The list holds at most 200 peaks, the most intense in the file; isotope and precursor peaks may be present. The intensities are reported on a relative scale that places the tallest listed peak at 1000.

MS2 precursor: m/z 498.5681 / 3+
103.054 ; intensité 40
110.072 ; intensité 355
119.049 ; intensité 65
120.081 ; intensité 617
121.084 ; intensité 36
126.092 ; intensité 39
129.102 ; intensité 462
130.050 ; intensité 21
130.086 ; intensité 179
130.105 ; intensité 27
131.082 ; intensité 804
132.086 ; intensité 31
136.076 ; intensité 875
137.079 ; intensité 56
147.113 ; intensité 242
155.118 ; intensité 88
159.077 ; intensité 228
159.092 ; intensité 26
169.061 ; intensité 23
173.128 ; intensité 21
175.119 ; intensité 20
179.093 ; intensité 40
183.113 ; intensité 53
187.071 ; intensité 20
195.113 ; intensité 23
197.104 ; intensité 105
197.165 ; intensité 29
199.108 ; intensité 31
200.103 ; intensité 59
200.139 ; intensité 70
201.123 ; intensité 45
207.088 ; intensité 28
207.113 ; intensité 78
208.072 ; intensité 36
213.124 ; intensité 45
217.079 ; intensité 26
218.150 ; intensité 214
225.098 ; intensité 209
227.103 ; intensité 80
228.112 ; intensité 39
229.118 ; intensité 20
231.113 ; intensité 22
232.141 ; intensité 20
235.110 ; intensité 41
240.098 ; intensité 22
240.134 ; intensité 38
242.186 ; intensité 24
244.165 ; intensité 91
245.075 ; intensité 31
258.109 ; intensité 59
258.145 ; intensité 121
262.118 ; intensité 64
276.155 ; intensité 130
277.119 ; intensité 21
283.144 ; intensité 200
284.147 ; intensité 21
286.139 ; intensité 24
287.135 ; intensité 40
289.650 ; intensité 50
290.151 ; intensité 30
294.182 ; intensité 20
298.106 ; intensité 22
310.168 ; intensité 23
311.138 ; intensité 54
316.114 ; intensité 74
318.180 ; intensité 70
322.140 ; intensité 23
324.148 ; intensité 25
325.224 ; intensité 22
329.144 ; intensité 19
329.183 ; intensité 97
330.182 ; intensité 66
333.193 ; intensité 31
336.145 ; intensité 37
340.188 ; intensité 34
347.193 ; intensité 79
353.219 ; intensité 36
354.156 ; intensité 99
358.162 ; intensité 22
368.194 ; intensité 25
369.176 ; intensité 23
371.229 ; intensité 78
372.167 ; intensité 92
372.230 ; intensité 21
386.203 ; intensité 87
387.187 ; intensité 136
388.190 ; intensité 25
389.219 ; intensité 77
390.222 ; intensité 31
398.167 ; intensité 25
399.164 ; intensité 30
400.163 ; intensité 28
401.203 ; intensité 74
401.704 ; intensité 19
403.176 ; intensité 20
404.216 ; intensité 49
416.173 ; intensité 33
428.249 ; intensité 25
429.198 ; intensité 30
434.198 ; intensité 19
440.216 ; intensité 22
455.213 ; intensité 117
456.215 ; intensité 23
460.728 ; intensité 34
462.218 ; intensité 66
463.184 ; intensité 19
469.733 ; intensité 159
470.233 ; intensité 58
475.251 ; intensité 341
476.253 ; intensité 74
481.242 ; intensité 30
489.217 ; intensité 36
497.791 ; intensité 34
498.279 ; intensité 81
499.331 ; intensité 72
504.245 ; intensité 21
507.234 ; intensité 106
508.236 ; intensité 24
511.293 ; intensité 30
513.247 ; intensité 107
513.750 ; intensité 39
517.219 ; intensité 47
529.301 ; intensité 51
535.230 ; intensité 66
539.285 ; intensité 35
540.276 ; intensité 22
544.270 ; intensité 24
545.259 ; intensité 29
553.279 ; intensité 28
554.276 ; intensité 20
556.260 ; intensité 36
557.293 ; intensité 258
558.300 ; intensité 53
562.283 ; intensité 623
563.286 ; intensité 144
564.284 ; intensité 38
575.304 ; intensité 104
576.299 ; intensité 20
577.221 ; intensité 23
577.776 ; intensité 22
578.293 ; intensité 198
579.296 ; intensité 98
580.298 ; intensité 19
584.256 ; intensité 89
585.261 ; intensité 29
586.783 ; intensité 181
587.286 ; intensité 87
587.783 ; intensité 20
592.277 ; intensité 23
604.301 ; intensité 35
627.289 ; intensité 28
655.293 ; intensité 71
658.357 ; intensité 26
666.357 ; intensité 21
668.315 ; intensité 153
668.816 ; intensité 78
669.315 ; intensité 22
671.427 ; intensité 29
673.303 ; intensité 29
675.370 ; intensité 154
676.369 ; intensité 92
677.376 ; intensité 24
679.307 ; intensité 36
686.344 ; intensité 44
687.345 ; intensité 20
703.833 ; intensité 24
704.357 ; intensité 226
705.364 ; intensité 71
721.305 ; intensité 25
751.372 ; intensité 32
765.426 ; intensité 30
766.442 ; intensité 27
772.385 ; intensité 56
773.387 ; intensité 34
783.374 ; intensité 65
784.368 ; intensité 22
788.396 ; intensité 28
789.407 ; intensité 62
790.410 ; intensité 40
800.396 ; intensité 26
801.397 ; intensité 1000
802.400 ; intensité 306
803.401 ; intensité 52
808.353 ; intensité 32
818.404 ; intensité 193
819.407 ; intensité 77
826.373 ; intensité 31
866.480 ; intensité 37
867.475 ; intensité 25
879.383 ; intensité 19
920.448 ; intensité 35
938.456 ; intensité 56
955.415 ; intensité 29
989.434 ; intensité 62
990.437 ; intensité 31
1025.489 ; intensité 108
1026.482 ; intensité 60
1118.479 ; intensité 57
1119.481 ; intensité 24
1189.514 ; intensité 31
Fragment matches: y1+ +K = 147.113, y2+ +A = 218.150, y3+ +E = 347.193, y4+ +D = 462.218, y5+ +L = 575.304, y7+ +PE = 801.397, y7++ = 401.203, y8+ +H = 938.456, y8++ = 469.733, y9+ +S = 1025.489, y9++ = 513.247, y10++ +F = 586.783, y11++ +Y = 668.315, y12++ +A = 703.833, b2+ +SA = 159.077, b3+ +Y = 322.140, y1-H2O+ = 129.102, y1-NH3+ = 130.086, y2-H2O+ = 200.139, y2-NH3+ = 201.123, y3-H2O+ = 329.183, y5-H2O+ = 557.293, y8-H2O+ = 920.448, y8-H2O++ = 460.728, y9-H2O++ = 504.245, y10-H2O++ = 577.776, a2+ = 131.082, SH-CO internal = 197.104, PE-CO internal = 199.108, SH-H2O internal = 207.088, AY-CO internal = 207.113, SH internal = 225.098, PE internal = 227.103, LD internal = 229.118, AY internal = 235.110, DE internal = 245.075, YF-CO internal = 283.144, DEA-H2O internal = 298.106, YF internal = 311.138, DEA internal = 316.114, PEL internal = 340.188, FSH-H2O internal = 354.156, ELD internal = 358.162, FSH internal = 372.167, LDEA internal = 429.198, PELD internal = 455.213, YFSH internal = 535.230, PELDE internal = 584.256, PELDEA internal = 655.293, immonium H = 110.072, immonium F = 120.081, immonium Y = 136.076, immonium F 13C = 121.084, y1-H2O+ 13C = 130.105, a2+ 13C = 132.086, immonium Y 13C = 137.079, YF-CO internal 13C = 284.147, y7++ 13C = 401.704, PELD internal 13C = 456.215, y8++ 13C = 470.233, y9++ 13C = 513.750, y5-H2O+ 13C = 558.300, PELDE internal 13C = 585.261, y10++ 13C = 587.286, y10++ 13C2 = 587.783, y11++ 13C = 668.816, y11++ 13C2 = 669.315, y7+ 13C = 802.400, y7+ 13C2 = 803.401
Peptide call: SAYFSHPELDEAK
Chance of being right: 99%
Modifications: none; Formula: C67H96N16O23; Theoretical neutral mass: 1492.6834 Da; Precursor error: -0.6 ppm; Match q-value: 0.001; Protein match: Thioredoxin family protein (PBR_1467, D8DTI3); Location: 195-207; Taxon: Segatella baroniae; Neutral mass: 1492.682 Da; Cleavage: one end was not made by the enzyme; Residues whose order the peaks leave open: P7-E8

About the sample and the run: The sample comes from Segatella baroniae B14. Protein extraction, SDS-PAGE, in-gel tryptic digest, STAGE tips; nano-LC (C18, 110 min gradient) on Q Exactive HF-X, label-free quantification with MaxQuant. Sample details: strain: B14; material: cells; medium: M2-B. Peptides were produced with trypsin as the protease. The data were collected using HCD fragmentation.